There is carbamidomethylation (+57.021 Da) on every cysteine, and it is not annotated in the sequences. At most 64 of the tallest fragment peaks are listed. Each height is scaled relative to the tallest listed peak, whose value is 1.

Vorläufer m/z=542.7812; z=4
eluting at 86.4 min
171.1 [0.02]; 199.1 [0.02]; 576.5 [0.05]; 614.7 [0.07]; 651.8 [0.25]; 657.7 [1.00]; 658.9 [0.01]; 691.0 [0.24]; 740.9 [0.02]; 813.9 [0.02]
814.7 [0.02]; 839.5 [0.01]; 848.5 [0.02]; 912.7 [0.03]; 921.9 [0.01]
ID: VVEDVFAKVEQEHPWVKE, probability 0.90
Modifications: none | Calculated mass: 2167.0950 Da | Mass error: +0.3 ppm | Share of listed intensity explained: 72% | Organism: Schizosaccharomyces pombe | Observed mass: 2167.096 Da | Order not fixed by the main ion series: E3-E18
Peak assignments:
- y16^3, 657.7
- y16-NH3^3 or y16-H2O^3, 651.8
- a2, 171.1
- b2, 199.1

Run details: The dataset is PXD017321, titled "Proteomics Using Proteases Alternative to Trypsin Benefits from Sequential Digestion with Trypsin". This sample is of Schizosaccharomyces pombe OY26 origin. Sample conditions: strain: oy26; material: whole cell lysate; extract: in-gel digest with GluC. The enzyme used for digestion was Glu-C. Spectra were recorded on LTQ Orbitrap Elite using CID fragmentation. The fragment scans are low resolution (about ±0.5 m/z).